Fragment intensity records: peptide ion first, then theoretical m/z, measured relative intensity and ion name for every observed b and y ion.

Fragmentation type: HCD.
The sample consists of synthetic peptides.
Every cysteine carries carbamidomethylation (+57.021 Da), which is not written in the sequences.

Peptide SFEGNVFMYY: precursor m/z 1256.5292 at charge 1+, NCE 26
(235.1077 49) b2
(345.1445 217) y2
(364.1503 75) b3
(476.1850 43) y3
(535.2147 248) b5
(623.2534 125) y4
(634.2831 999) b6
(781.3515 489) b7
(912.3920 511) b8
(1022.4288 46) y8
(1075.4553 475) b9

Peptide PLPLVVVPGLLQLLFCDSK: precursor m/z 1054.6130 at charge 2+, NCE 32
(147.1128 79) y1
(211.1441 797) b2
(308.1969 228) b3
(421.2809 199) b4
(520.3494 315) b5
(619.4178 251) b6
(656.2708 75) y5
(769.3549 97) y6
(1390.7399 999) y12
(1489.8083 96) y13
(1588.8767 87) y14

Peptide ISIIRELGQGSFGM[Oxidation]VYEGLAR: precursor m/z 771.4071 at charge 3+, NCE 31
(175.1190 223) y1
(201.1234 355) b2
(246.1561 111) y2
(416.2616 364) y4
(477.7393 68) y8 2+
(545.3042 385) y5
(577.8300 78) b11 2+
(708.3675 999) y6
(712.4352 103) b6
(753.3927 228) b14 2+
(807.4359 449) y7
(825.5193 198) b7
(882.5407 106) b8
(954.4713 192) y8
(1010.5993 229) b9
(1011.4928 381) y9
(1056.5490 275) y19 2+
(1067.6207 184) b10
(1154.6528 272) b11
(1158.5612 152) y10

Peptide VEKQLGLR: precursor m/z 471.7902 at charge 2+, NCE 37
(175.1190 999) y1
(229.1183 91) b2
(288.2030 75) y2
(328.1923 62) b6 2+
(345.2245 280) y3
(357.7347 141) y6 2+
(458.3085 424) y4
(586.3671 535) y5
(714.4621 364) y6
(843.5047 192) y7

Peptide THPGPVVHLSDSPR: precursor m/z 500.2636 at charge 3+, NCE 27
(175.1190 3) y1
(239.1139 400) b2
(245.6241 1) b5 2+
(272.1717 5) y2
(336.1666 5) b3
(337.6770 1) y6 2+
(344.6925 1) b7 2+
(359.2037 60) y3
(393.1881 2) b4
(406.2065 31) y7 2+
(413.2219 32) b8 2+
(455.7407 8) y8 2+
(469.7640 10) b9 2+
(474.2307 8) y4
(513.2800 2) b10 2+
(553.8013 76) y10 2+
(561.2627 61) y5
(570.7935 4) b11 2+
(582.3120 65) y11 2+
(589.3093 8) b6
(614.3094 1) b12 2+
(630.8384 999) y12 2+
(674.3468 57) y6
(688.3777 21) b7
(811.4057 63) y7
(825.4366 2) b8
(910.4741 27) y8
(1009.5425 4) y9
(1106.5953 4) y10
(1163.6167 3) y11

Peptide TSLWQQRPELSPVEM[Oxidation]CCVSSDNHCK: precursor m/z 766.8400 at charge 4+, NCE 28
(147.1128 159) y1
(189.0870 467) b2
(302.1711 171) b3
(307.1435 142) y2
(424.1718 124) y7 2+
(444.2024 68) y3
(450.7379 85) b7 2+
(488.2504 159) b4
(558.2453 75) y4
(580.2266 254) y14 3+
(609.2372 113) y15 3+
(616.3090 76) b5
(620.3276 276) b10 2+
(633.7366 106) y10 2+
(663.8437 117) b11 2+
(673.2722 83) y5
(707.2543 165) y11 2+
(712.3701 133) b12 2+
(760.3043 200) y6
(761.9042 123) b13 2+
(771.7756 172) y12 2+
(774.3307 168) y19 3+
(817.0170 350) y20 3+
(859.7031 872) y21 3+
(869.8362 509) y14 2+
(899.9432 155) b15 2+
(921.7296 999) y22 3+
(946.4047 249) y8
(959.4243 512) y23 3+
(1266.4661 146) y10

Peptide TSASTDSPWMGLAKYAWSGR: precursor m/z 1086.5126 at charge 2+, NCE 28
(175.1190 65) y1
(319.1725 214) y3
(505.2518 105) y4
(563.2308 78) b6
(576.2889 319) y5
(739.3522 508) y6
(761.8848 419) y13 2+
(805.4008 999) y14 2+
(862.9143 75) y15 2+
(867.4471 229) y7
(913.4382 204) y16 2+
(933.3948 57) b9
(938.4843 347) y8
(956.9542 515) y17 2+
(992.4727 354) y18 2+
(1108.5898 558) y10
(1239.6302 279) y11
(1425.7096 141) y12
(1522.7623 511) y13
(1609.7944 165) y14

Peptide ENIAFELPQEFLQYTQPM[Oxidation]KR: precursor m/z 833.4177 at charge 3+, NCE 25
(175.1190 15) y1
(244.0928 470) b2
(303.2139 3) y2
(357.1768 304) b3
(428.2140 150) b4
(470.2395 6) y7 2+
(534.2687 4) y8 2+
(547.3021 81) y4
(575.2824 54) b5
(664.3450 8) y10 2+
(675.3607 21) y5
(704.3250 57) b6
(728.8663 12) y11 2+
(776.4083 33) y6
(792.8956 23) y12 2+
(817.4091 46) b7
(841.4219 999) y13 2+
(897.9640 485) y14 2+
(939.4717 35) y7
(962.4853 633) y15 2+
(1036.0195 885) y16 2+
(1067.5303 28) y8
(1071.5381 803) y17 2+
(1128.0801 151) y18 2+
(1180.6143 18) y9
(1327.6827 14) y10
(1456.7253 3) y11
(1681.8367 13) y13

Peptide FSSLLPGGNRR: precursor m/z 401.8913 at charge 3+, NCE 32
(175.1190 278) y1
(235.1077 86) b2
(251.6459 8) y4 2+
(280.1566 25) y5 2+
(322.1397 7) b3
(328.6830 999) y6 2+
(331.2201 13) y2
(385.2250 304) y7 2+
(441.7670 120) y8 2+
(485.2831 636) y9 2+
(502.2845 13) y4
(528.7991 724) y10 2+
(559.3059 59) y5
(656.3587 458) y6
(769.4427 33) y7

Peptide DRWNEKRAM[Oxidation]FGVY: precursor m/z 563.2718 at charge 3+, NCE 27
(182.0812 628) y1
(272.1353 6) b2
(281.1496 54) y2
(493.2518 21) b7 2+
(494.2577 151) y8 2+
(528.7703 7) b8 2+
(558.7789 5) y9 2+
(572.2576 11) b4
(602.2880 39) b9 2+
(675.8222 44) b10 2+
(701.3002 32) b5
(704.3329 454) b11 2+
(753.8672 999) b12 2+

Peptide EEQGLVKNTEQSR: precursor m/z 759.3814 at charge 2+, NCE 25
(175.1190 39) y1
(259.0925 30) b2
(262.1510 42) y2
(387.1510 76) b3
(390.2096 192) y3
(444.1725 134) b4
(519.2521 38) y4
(537.7988 31) y9 2+
(557.2566 283) b5
(566.3094 169) y10 2+
(620.2998 113) y5
(630.3387 999) y11 2+
(656.3250 258) b6
(694.8600 330) y12 2+
(734.3428 546) y6
(784.4199 31) b7
(862.4377 787) y7
(898.4629 39) b8
(961.5061 593) y8
(1074.5902 93) y9
(1128.5531 101) b10
(1131.6117 224) y10
(1259.6703 34) y11

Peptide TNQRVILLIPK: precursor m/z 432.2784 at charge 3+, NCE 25
(147.1128 53) y1
(179.1284 2) y3 2+
(216.0979 104) b2
(235.6705 19) y4 2+
(244.1656 999) y2
(250.6324 73) b4 2+
(292.2125 50) y5 2+
(300.1666 169) b5 2+
(344.1565 6) b3
(348.7545 12) y6 2+
(356.7086 76) b6 2+
(357.2496 178) y3
(398.2888 2) y7 2+
(413.2507 55) b7 2+
(469.7927 26) b8 2+
(470.3337 258) y4
(476.3393 67) y8 2+
(500.2576 90) b4
(526.3348 3) b9 2+
(540.3686 493) y9 2+
(583.4178 425) y5
(597.3901 491) y10 2+
(599.3260 279) b5
(696.5018 84) y6
(712.4100 158) b6
(795.5703 9) y7
(825.4941 58) b7
(938.5782 47) b8
(1051.6622 8) b9